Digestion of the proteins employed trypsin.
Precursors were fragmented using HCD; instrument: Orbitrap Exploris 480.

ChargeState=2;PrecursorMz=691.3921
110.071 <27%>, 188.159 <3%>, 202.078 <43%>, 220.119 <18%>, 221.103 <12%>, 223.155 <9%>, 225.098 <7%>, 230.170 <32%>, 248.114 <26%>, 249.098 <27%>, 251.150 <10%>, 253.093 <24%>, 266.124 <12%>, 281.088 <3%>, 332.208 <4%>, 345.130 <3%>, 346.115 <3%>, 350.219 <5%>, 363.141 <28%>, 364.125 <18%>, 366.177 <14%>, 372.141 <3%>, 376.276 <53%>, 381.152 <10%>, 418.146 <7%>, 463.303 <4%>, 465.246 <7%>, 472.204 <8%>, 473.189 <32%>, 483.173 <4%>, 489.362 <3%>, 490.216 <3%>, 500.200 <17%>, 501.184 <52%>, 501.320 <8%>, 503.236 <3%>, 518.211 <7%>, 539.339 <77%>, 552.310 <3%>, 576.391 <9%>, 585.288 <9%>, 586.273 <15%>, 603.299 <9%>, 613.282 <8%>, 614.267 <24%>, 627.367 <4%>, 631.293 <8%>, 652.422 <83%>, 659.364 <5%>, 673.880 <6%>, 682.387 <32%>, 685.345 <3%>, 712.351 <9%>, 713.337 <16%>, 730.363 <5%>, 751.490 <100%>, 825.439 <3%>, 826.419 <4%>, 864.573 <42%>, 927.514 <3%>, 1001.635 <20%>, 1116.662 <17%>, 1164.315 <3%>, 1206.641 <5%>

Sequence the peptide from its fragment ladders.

Precursor m/z 691.3921 at 2+ works out to 1380.770 Da neutral mass.

y series, C-terminal residue first, counted from water plus a proton (19.018):
y1 376.276: +357.258 = K(+229.16)
y2 539.339: +163.063 = Y
y3 652.422: +113.083 = L/I
y4 751.490: +99.068 = V
y5 864.573: +113.083 = L/I
y6 1001.635: +137.062 = H
y7 1116.662: +115.027 = D
The last y ion falls 265.11 short of MH+, which corresponds to possibly H + Q (order not shown)

b ladder, starting at 1.007 for a proton, read from the N-terminus:
b2 266.124: +265.117 = possibly H + Q (order not shown)
b3 381.152: +115.028 = D
b4 518.211: +137.059 = H
b5 631.293: +113.082 = L/I
b6 730.363: +99.070 = V
From the final b ion to the full peptide (MH+, water subtracted): 633.40 = a stretch that the mass alone does not identify

Combined: [gap 265.117]DHLVLYK[TMT6plex]. These steps give only the mass of each gap. I and L are not distinguished.

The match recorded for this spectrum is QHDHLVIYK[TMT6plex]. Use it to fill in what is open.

The gap of 265.117 is QH, calculated 265.117.
The whole peptide comes to 1380.772 Da, against 1380.770 measured.

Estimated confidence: 0.99
Interpreted peaks:
mz,ion
376.276,y1
539.339,y2
652.422,y3
751.490,y4
864.573,y5
1001.635,y6
501.320,y6++
1116.662,y7
627.367,y8++
266.124,b2
381.152,b3
518.211,b4
631.293,b5
730.363,b6
248.114,b2-H2O
249.098,b2-NH3
363.141,b3-H2O
364.125,b3-NH3
500.200,b4-H2O
501.184,b4-NH3
613.282,b5-H2O
614.267,b5-NH3
712.351,b6-H2O
713.337,b6-NH3
825.439,b7-H2O
826.419,b7-NH3
490.216,a4
603.299,a5
682.387,parent-H2O++
223.155,int HL-CO
225.098,int HD-CO
251.150,int HL
253.093,int HD
350.219,int HLV
366.177,int DHL
463.303,int HLVI
465.246,int DHLV
503.236,int HDHL
110.071,Imm-H
230.170,intact tag